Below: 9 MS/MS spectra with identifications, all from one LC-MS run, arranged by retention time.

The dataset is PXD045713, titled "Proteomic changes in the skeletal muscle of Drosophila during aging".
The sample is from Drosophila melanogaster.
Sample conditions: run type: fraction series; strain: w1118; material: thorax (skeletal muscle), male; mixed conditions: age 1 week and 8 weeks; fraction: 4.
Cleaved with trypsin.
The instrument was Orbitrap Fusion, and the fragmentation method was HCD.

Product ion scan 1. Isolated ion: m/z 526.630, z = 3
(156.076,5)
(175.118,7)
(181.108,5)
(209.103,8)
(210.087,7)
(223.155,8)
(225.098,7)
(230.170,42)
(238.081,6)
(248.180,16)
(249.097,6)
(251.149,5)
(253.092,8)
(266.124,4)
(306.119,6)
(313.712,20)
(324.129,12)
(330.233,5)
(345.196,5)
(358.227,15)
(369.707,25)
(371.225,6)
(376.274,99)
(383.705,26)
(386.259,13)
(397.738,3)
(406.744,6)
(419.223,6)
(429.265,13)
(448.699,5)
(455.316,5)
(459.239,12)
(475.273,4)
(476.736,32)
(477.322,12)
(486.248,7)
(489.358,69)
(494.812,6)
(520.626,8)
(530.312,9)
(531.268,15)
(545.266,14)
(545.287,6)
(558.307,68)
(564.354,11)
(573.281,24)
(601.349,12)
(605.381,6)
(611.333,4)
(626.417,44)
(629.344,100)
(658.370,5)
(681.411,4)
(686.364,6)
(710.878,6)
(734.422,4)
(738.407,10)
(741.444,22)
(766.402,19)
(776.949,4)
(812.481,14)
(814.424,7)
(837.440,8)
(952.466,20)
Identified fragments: 376.274 [y1 +K(+229.16)], 489.358 [y2 +I], 626.417 [y3 +H], 313.712 [y3^2], 741.444 [y4 +D], 371.225 [y4^2], 812.481 [y5 +A], 406.744 [y5^2], 475.273 [y6^2 +H], 358.227 [b1 +(+229.16)-Q], 429.265 [b2 +A], 558.307 [b3 +E], 629.344 [b4 +A], 766.402 [b5 +H], 383.705 [b5^2], 837.440 [b6 +A], 419.223 [b6^2], 952.466 [b7 +D], 476.736 [b7^2], 545.266 [b8^2 +H], 397.738 [y5-H2O^2], 611.333 [b4-H2O], 330.233 [a1], 530.312 [a3], 601.349 [a4], 738.407 [a5], 520.626 [prec-H2O^3], 181.108 [internal-AH-CO], 209.103 [internal-AH], 223.155 [internal-HI-CO], 225.098 [internal-DH-CO], 251.149 [internal-HI], 253.092 [internal-DH], 324.129 [internal-HAD], 230.170 [intact tag]
Likeliest peptide: (+229.16)-QAEAHADHIK(+229.16) [almost certain]
Modifications: a TMT 6/10/11-plex tag on the N-terminus and a TMT 6/10/11-plex tag on K10
Calculated mass: 1576.8727 Da
Matched intensity: 76%
Bonds covered: 9 of 9
From protein: MICOS complex subunit Mic60 (Mitofilin, P91928)
Species: Drosophila melanogaster

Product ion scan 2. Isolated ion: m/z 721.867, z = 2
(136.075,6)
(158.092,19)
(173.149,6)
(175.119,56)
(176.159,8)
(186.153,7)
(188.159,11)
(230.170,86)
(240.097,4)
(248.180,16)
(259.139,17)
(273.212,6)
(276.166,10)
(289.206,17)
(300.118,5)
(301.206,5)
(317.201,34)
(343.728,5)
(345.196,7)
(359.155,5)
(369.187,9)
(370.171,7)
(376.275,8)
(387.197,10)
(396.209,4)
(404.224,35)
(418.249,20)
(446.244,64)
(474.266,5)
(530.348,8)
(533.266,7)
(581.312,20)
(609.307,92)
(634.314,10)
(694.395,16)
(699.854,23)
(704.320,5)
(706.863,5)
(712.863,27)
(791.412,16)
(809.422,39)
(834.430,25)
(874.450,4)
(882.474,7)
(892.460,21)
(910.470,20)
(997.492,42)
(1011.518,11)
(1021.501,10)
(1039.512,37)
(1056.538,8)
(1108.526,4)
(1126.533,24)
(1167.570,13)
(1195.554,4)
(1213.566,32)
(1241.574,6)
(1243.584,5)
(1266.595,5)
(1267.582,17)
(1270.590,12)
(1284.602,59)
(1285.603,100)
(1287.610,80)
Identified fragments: 175.119 [y1 +R], 276.166 [y2 +T], 404.224 [y3 +Q], 533.266 [y4 +E], 634.314 [y5 +T], 834.430 [y7 +IS], 997.492 [y8 +Y], 1126.533 [y9 +E], 317.201 [b1 +(+229.16)-S], 446.244 [b2 +E], 609.307 [b3 +Y], 809.422 [b5 +IS], 910.470 [b6 +T], 1039.512 [b7 +E], 1167.570 [b8 +Q], 158.092 [y1-NH3], 259.139 [y2-NH3], 387.197 [y3-NH3], 704.320 [y6-NH3], 1108.526 [y9-H2O], 791.412 [b5-H2O], 892.460 [b6-H2O], 1021.501 [b7-H2O], 289.206 [a1], 418.249 [a2], 581.312 [a3], 882.474 [a6], 1011.518 [a7], 712.863 [prec-H2O^2], 359.155 [internal-TEQ], 136.075 [immonium Y], 230.170 [intact tag]
Likeliest peptide: (+229.16)-SEYISTEQTR [almost certain]
Modifications: a TMT 6/10/11-plex tag on the N-terminus
Calculated mass: 1441.7252 Da
Matched intensity: 62%
Bonds covered: 8 of 9
From protein: RNA polymerase II-associated factor 1 homolog (atms, Q9VN55)
Species: Drosophila melanogaster

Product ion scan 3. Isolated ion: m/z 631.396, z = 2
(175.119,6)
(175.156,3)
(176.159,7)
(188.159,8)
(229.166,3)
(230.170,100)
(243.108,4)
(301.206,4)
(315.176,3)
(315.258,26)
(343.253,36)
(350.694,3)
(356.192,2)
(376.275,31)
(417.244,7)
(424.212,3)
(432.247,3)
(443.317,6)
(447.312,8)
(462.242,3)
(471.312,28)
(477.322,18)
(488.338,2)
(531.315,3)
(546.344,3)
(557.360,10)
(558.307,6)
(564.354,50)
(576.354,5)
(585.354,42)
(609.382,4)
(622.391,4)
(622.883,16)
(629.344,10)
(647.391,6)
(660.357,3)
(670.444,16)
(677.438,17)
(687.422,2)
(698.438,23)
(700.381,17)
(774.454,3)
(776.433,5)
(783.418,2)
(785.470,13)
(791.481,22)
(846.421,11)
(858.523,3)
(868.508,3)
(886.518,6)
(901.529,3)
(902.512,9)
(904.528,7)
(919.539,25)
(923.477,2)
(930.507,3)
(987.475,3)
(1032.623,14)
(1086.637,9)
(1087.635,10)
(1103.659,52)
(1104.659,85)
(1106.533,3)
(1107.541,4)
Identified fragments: 376.275 [y1 +K(+229.16)], 477.322 [y2 +T], 564.354 [y3 +S], 677.438 [y4 +I], 791.481 [y5 +N], 919.539 [y6 +Q], 343.253 [b1 +(+229.16)-L], 471.312 [b2 +Q], 585.354 [b3 +N], 698.438 [b4 +I], 785.470 [b5 +S], 886.518 [b6 +T], 546.344 [y3-H2O], 774.454 [y5-NH3], 901.529 [y6-H2O], 902.512 [y6-NH3], 868.508 [b6-H2O], 315.258 [a1], 443.317 [a2], 557.360 [a3], 670.444 [a4], 858.523 [a6], 622.391 [prec-H2O^2], 622.883 [prec-NH3^2], 243.108 [internal-QN], 356.192 [internal-QNI], 230.170 [intact tag]
Likeliest peptide: (+229.16)-LQNISTK(+229.16) [almost certain]
Modifications: a TMT 6/10/11-plex tag on the N-terminus and a TMT 6/10/11-plex tag on K7
Calculated mass: 1260.7807 Da
Matched intensity: 61%
Bonds covered: 6 of 6
From protein: GH07914p (BG:DS00941.11, Q961T9)
Species: Drosophila melanogaster

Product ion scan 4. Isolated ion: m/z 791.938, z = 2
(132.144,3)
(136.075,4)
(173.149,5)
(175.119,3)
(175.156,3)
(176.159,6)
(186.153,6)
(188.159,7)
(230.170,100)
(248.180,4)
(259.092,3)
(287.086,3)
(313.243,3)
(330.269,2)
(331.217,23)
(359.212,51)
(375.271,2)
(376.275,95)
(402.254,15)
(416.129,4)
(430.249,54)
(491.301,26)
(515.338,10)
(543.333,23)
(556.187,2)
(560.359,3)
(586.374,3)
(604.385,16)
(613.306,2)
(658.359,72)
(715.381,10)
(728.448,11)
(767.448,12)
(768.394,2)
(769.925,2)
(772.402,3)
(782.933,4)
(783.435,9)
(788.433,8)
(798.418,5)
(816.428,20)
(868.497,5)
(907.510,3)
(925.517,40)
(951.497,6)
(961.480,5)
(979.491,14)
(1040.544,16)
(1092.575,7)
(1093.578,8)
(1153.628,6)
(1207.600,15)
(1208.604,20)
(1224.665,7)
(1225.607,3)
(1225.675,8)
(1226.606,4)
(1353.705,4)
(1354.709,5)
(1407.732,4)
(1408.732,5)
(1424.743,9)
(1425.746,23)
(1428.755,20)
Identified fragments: 376.275 [y1 +K(+229.16)], 491.301 [y2 +D], 604.385 [y3 +I], 767.448 [y4 +Y], 868.497 [y5 +T], 925.517 [y6 +G], 1040.544 [y7 +D], 1153.628 [y8 +I], 1224.665 [y9 +A], 359.212 [b1 +(+229.16)-E], 430.249 [b2 +A], 543.333 [b3 +I], 658.359 [b4 +D], 715.381 [b5 +G], 816.428 [b6 +T], 979.491 [b7 +Y], 1092.575 [b8 +I], 1207.600 [b9 +D], 586.374 [y3-H2O], 907.510 [y6-H2O], 798.418 [b6-H2O], 961.480 [b7-H2O], 331.217 [a1], 402.254 [a2], 515.338 [a3], 788.433 [a6], 951.497 [a7], 782.933 [prec-H2O^2], 136.075 [immonium Y], 230.170 [intact tag], 1093.578 [b8 isotope], 1208.604 [b9 isotope], 1225.675 [y9 isotope]
Likeliest peptide: (+229.16)-EAIDGTYIDK(+229.16) [almost certain]
Modifications: a TMT 6/10/11-plex tag on the N-terminus and a TMT 6/10/11-plex tag on K10
Calculated mass: 1581.8656 Da
Matched intensity: 81%
Bonds covered: 9 of 9

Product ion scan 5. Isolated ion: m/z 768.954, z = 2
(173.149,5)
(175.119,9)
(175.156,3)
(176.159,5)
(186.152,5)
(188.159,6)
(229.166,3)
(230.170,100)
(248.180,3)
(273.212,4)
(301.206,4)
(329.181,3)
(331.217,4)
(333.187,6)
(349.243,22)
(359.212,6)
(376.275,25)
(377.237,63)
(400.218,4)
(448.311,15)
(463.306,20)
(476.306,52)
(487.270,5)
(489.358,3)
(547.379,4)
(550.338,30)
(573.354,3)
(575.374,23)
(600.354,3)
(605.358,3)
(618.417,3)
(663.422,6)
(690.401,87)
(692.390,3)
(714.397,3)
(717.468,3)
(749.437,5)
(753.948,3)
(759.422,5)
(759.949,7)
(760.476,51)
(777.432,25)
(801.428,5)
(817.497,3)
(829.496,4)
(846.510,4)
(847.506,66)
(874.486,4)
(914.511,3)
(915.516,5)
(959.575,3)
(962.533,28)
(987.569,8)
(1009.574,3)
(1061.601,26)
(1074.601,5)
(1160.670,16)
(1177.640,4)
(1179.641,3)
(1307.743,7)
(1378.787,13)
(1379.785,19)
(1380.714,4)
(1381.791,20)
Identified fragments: 376.275 [y1 +K(+229.16)], 463.306 [y2 +S], 550.338 [y3 +S], 663.422 [y4 +L], 760.476 [y5 +P], 847.506 [y6 +S], 962.533 [y7 +D], 1061.601 [y8 +V], 1160.670 [y9 +V], 377.237 [b1 +(+229.16)-F], 476.306 [b2 +V], 575.374 [b3 +V], 690.401 [b4 +D], 777.432 [b5 +S], 874.486 [b6 +P], 987.569 [b7 +L], 1074.601 [b8 +S], 829.496 [y6-H2O], 759.422 [b5-H2O], 349.243 [a1], 448.311 [a2], 547.379 [a3], 749.437 [a5], 959.575 [a7], 759.949 [prec-H2O^2], 230.170 [intact tag]
Likeliest peptide: (+229.16)-FVVDSPLSSK(+229.16) [almost certain]
Modifications: a TMT 6/10/11-plex tag on the N-terminus and a TMT 6/10/11-plex tag on K10
Calculated mass: 1535.8965 Da
Matched intensity: 78%
Bonds covered: 9 of 9
From protein: EG:152A3.3 protein (EG:152A3.3, O46052)
Species: Drosophila melanogaster
Probably co-isolated: (+229.16)-EQLNSLMTTLR (2+, m/z 767.93): 175.119 [y1], 487.270 [b2], 600.354 [b3], 714.397 [b4], 801.428 [b5], 914.511 [b6]

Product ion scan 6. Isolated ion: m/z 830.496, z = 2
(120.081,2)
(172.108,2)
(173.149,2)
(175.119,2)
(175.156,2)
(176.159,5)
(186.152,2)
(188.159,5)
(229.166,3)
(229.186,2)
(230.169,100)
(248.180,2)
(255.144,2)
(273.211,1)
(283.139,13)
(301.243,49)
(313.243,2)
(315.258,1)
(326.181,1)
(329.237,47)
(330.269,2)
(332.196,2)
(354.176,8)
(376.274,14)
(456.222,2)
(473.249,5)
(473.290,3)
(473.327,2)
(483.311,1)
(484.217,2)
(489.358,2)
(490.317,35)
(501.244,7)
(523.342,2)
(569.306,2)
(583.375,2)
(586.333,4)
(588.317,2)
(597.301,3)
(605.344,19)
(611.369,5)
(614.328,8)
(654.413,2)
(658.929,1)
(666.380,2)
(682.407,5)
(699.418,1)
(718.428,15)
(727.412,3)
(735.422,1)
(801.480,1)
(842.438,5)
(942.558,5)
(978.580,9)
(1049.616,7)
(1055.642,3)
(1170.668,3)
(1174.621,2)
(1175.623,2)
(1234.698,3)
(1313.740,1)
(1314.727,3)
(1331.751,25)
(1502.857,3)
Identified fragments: 376.274 [y1 +K(+229.16)], 490.317 [y2 +N], 605.344 [y3 +D], 718.428 [y4 +I], 978.580 [y6 +FL], 1049.616 [y7 +A], 1234.698 [y9 +GQ], 1331.751 [y10 +P], 666.380 [y10^2], 329.237 [b1 +(+229.16)-V], 483.311 [b3 +PG], 611.369 [b4 +Q], 682.407 [b5 +A], 942.558 [b7 +FL], 1055.642 [b8 +I], 1170.668 [b9 +D], 473.290 [y2-NH3], 588.317 [y3-NH3], 1313.740 [y10-H2O], 1314.727 [y10-NH3], 301.243 [a1], 583.375 [a4], 654.413 [a5], 283.139 [internal-PGQ], 332.196 [internal-AFL], 354.176 [internal-PGQA], 501.244 [internal-PGQAF], 614.328 [internal-PGQAFL], 120.081 [immonium F], 230.169 [intact tag]
Likeliest peptide: (+229.16)-VPGQAFLIDNK(+229.16) [almost certain]
Modifications: a TMT 6/10/11-plex tag on the N-terminus and a TMT 6/10/11-plex tag on K11
Calculated mass: 1658.9761 Da
Matched intensity: 83%
Bonds covered: 9 of 10
From protein: Nuclear protein MDM1 (Dmel\CG17816, A8JQV3)
Species: Drosophila melanogaster

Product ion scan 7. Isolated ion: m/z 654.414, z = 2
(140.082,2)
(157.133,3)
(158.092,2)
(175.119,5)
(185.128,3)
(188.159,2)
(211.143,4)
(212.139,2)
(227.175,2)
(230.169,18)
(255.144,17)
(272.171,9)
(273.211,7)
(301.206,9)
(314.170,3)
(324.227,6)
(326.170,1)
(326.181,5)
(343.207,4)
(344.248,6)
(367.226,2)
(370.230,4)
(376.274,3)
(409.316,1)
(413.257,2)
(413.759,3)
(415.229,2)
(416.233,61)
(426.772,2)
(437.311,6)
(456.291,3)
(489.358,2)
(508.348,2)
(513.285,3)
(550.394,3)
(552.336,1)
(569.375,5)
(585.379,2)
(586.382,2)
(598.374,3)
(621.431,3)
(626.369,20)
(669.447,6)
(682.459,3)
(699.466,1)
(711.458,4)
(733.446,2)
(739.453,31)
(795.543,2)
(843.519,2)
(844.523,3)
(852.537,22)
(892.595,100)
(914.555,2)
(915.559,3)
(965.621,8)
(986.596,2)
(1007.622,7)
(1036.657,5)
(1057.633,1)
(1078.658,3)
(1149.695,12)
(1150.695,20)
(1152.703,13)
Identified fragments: 175.119 [y1 +R], 272.171 [y2 +P], 343.207 [y3 +A], 456.291 [y4 +L], 569.375 [y5 +L], 682.459 [y6 +I], 795.543 [y7 +L], 892.595 [y8 +P], 1007.622 [y9 +D], 301.206 [b1 +(+229.16)-A], 416.233 [b2 +D], 513.285 [b3 +P], 626.369 [b4 +L], 739.453 [b5 +I], 852.537 [b6 +L], 965.621 [b7 +L], 1036.657 [b8 +A], 158.092 [y1-NH3], 255.144 [y2-NH3], 326.181 [y3-NH3], 273.211 [a1], 598.374 [a4], 711.458 [a5], 157.133 [internal-LA-CO], 185.128 [internal-LA], 211.143 [internal-PL], 227.175 [internal-LI], 324.227 [internal-PLI], 326.170 [internal-DPL], 437.311 [internal-PLIL], 550.394 [internal-PLILL], 621.431 [internal-PLILLA], 230.169 [intact tag]
Likeliest peptide: (+229.16)-ADPLILLAPR [almost certain]
Modifications: a TMT 6/10/11-plex tag on the N-terminus
Calculated mass: 1306.8176 Da
Matched intensity: 77%
Bonds covered: 9 of 9
From protein: Ribonuclease Z, mitochondrial (RNaseZ, Q8MKW7)
Species: Drosophila melanogaster

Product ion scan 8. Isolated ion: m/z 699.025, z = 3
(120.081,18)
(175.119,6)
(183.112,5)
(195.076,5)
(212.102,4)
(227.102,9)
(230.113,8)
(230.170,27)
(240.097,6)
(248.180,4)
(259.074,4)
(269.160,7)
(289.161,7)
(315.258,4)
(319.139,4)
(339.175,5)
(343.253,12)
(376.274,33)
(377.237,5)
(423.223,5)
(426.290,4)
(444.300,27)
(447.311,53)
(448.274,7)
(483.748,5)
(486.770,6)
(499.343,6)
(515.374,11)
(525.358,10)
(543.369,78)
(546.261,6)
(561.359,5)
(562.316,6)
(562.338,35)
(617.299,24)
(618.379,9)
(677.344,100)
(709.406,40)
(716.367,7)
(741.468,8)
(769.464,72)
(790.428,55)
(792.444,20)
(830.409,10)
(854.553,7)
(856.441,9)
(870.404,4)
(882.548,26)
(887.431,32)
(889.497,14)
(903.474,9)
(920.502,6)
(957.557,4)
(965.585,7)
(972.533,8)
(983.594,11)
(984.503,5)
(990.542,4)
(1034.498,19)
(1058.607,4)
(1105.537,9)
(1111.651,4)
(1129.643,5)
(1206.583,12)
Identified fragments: 175.119 [y1 +R], 289.161 [y2 +N], 546.261 [y4 +QE], 617.299 [y5 +A], 716.367 [y6 +V], 830.409 [y7 +N], 887.431 [y8 +G], 1034.498 [y9 +F], 1105.537 [y10 +A], 1206.583 [y11 +T], 377.237 [b1 +(+229.16)-F], 448.274 [b2 +A], 562.316 [b3 +N], 677.344 [b4 +D], 790.428 [b5 +L], 889.497 [b6 +V], 990.542 [b7 +T], 870.404 [y8-NH3], 972.533 [b7-H2O], 319.139 [internal-FGN], 120.081 [immonium F], 230.170 [intact tag]
Likeliest peptide: (+229.16)-FANDLVTAFGNVAQENR [highly likely]
Modifications: a TMT 6/10/11-plex tag on the N-terminus
Calculated mass: 2094.0697 Da
Matched intensity: 39%
Bonds covered: 15 of 16
From protein: Mediator of RNA polymerase II transcription subunit 23 (MED23, Q9W1X7)
Species: Drosophila melanogaster

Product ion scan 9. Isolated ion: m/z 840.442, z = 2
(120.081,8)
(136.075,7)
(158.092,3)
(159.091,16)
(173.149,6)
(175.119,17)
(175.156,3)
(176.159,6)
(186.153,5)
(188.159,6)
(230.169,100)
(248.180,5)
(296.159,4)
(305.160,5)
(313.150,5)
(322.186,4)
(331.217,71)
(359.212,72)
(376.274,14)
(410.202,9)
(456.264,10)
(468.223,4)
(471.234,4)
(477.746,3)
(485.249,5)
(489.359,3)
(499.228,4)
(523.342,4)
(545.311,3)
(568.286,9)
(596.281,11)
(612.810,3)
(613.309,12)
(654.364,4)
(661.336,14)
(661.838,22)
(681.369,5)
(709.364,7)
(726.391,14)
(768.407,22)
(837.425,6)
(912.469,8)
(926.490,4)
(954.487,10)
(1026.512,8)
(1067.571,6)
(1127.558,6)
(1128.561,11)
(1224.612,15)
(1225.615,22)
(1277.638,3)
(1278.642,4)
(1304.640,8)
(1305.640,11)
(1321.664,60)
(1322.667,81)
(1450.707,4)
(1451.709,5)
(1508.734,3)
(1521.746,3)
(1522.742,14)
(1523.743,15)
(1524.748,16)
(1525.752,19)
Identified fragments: 175.119 [y1 +R], 322.186 [y2 +F], 485.249 [y3 +Y], 613.309 [y4 +Q], 726.391 [y5 +L], 912.469 [y6 +W], 1026.512 [y7 +N], 1127.558 [y8 +T], 1224.612 [y9 +P], 612.810 [y9^2], 1321.664 [y10 +P], 661.336 [y10^2], 359.212 [b1 +(+229.16)-E], 456.264 [b2 +P], 654.364 [b4 +PT], 768.407 [b5 +N], 954.487 [b6 +W], 1067.571 [b7 +L], 158.092 [y1-NH3], 305.160 [y2-NH3], 468.223 [y3-NH3], 596.281 [y4-NH3], 709.364 [y5-NH3], 1304.640 [y10-NH3], 331.217 [a1], 926.490 [a6], 296.159 [internal-PPT], 313.150 [internal-PTN], 410.202 [internal-PPTN], 499.228 [internal-PTNW], 120.081 [immonium F], 136.075 [immonium Y], 159.091 [immonium W], 230.169 [intact tag], 661.838 [y10^2 isotope], 1225.615 [y9 isotope], 1305.640 [y10-NH3 isotope], 1322.667 [y10 isotope]
Likeliest peptide: (+229.16)-EPPTNWLQYFR [almost certain]
Modifications: a TMT 6/10/11-plex tag on the N-terminus
Calculated mass: 1678.8670 Da
Matched intensity: 79%
Bonds covered: 10 of 10